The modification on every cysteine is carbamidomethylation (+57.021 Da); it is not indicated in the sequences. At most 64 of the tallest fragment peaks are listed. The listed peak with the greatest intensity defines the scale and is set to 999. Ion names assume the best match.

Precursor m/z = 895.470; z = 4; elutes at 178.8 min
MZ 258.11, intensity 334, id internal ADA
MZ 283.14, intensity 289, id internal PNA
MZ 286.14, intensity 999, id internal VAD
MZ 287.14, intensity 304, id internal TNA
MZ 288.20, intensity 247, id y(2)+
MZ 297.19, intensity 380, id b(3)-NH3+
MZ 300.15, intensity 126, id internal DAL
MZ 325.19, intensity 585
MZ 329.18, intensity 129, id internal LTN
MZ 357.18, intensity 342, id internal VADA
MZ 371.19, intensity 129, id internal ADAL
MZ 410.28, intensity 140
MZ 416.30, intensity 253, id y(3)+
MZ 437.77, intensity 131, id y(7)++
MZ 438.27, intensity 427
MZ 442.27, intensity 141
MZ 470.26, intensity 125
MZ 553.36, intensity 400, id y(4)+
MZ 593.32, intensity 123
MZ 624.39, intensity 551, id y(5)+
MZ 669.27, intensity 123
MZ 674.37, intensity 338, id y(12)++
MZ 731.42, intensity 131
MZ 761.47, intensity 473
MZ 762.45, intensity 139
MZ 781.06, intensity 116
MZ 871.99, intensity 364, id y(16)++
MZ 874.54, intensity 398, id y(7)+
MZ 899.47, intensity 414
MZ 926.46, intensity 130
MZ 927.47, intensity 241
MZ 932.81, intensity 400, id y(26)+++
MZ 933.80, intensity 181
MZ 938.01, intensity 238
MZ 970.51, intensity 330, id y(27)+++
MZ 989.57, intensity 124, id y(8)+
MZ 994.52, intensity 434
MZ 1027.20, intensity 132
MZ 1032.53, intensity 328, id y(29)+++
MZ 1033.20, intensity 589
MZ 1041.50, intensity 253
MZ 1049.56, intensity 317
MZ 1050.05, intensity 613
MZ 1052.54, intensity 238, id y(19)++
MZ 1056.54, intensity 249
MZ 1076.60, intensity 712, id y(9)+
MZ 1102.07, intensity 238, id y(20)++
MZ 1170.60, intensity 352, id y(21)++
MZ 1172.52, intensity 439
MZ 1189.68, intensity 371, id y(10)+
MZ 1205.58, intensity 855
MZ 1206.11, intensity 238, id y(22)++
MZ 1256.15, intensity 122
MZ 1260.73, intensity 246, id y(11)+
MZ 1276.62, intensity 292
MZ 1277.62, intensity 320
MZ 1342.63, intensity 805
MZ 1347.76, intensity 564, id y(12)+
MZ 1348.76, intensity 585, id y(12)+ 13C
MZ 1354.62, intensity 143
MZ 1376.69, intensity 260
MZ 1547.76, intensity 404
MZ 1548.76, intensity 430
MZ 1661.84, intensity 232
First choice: GKKVADALTNAVAHVDDMPNALSALSDLHAHKLR
Confidence in the match: 0.90
Mods: none
Share of listed intensity explained: 50%
Taxon: Homo sapiens
Observed mass: 3577.851 Da
Order taken from the database: G1-A5, D6-A7, T9-V12, D16-M18, P19-L22, L28-H29, L33-R34

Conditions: The sample comes from Homo sapiens. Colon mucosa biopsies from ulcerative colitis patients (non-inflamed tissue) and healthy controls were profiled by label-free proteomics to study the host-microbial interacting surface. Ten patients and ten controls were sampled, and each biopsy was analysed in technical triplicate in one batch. The sample: material: colon mucosa biopsy (sigmoid); clinical group: ulcerative colitis (non-inflamed tissue); method: nanoLC C18, Q Exactive Plus, positive DDA, label-free. Fragmentation = HCD.